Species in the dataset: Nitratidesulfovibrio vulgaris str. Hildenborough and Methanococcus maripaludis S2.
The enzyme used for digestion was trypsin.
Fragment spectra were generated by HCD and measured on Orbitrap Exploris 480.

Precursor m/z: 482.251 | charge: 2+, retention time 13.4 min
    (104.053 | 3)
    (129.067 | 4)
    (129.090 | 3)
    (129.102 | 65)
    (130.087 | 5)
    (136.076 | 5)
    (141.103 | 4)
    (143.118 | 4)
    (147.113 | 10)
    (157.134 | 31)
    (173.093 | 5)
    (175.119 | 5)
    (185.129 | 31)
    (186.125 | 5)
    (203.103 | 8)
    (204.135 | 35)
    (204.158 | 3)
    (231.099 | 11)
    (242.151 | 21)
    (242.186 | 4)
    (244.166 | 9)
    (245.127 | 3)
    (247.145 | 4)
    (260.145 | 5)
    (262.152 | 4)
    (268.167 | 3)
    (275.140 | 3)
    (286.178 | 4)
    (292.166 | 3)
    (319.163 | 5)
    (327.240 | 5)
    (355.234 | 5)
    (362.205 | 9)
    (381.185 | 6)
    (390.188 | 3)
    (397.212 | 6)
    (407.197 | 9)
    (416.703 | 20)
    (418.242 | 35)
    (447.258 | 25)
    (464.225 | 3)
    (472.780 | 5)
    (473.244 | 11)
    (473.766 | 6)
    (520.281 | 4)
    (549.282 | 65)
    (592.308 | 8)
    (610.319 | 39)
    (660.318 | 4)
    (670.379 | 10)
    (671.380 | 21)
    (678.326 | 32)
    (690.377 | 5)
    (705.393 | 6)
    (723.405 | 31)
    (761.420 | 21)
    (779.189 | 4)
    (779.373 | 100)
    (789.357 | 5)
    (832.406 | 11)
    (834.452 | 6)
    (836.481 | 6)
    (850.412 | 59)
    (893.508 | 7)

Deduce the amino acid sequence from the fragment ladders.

The neutral mass of the precursor (m/z 482.251, 2+) is 962.487 Da.

Take water plus a proton (19.018) as the start and read the y series from the C-terminus:
y1 175.119: +156.101 = R
y2 262.152: +87.033 = S
y? 418.242: +156.090 = a gap (could be R, or G + V, in either order)
y? 549.282: +131.040 = M
y? 678.326: +129.044 = E
y? 779.373: +101.047 = T
y? 850.412: +71.039 = A
Step from the final y ion to the whole peptide (MH+): 113.08 = L/I

Stepping through the b ions from the N-terminus, beginning from a proton (1.007):
b2 185.129: +184.122 = a gap (could be A + L/I, in either order)
b3 286.178: +101.049 = T

The steps fix LATEM<156.090>SR, where a mass stands for residues that they leave open. L is written for L/I.

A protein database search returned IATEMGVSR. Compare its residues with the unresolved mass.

GV weighs 156.090, for the gap of 156.090.
The whole peptide comes to 962.486 Da, against 962.487 measured.

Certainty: 99%
Assignments:
mz,ion
104.053,imm. M
157.134,a2
173.093,internal AT
175.119,y1
185.129,b2
203.103,internal TE-CO
231.099,internal TE
245.127,y2-NH3
262.152,y2
268.167,b3-H2O
286.178,b3
381.185,y7-H2O 2+
390.188,y7 2+
397.212,b4-H2O
416.703,y8-H2O 2+
418.242,y4
473.244,parent-H2O 2+
549.282,y5
660.318,y6-H2O
678.326,y6
779.373,y7
832.406,y8-H2O
850.412,y8
Further peaks fit a co-eluting peptide: AGLIKYDGK (2+), giving b2 129.067, y1 147.113, y2 204.135, b3 242.151, y3 319.163, b4 355.234, y5 610.319, y6 723.405, b7 761.420, y8 893.508